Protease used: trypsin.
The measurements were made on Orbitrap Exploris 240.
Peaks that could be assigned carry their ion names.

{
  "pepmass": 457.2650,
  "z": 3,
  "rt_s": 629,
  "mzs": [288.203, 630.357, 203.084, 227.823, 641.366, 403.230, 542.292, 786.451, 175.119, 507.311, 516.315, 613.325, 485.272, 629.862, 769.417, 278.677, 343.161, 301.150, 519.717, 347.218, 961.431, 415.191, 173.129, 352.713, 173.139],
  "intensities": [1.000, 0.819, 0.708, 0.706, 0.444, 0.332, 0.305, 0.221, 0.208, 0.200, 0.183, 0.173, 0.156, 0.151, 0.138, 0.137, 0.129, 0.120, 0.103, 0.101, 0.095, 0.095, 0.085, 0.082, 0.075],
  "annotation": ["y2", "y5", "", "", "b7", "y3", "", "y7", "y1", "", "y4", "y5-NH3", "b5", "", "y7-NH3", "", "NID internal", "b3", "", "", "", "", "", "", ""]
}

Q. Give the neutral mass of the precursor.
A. 1368.773 Da, i.e. (m/z − 1.00728) × 3.

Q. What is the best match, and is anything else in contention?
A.
#1 GKDALVGVNIDLR, probability 0.99

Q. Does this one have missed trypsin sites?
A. The peptide has 1, after K2.

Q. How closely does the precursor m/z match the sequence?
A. We calculate m/z 457.2648, so the error is +0.5 ppm.

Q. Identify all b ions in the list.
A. b3, b5 and b7.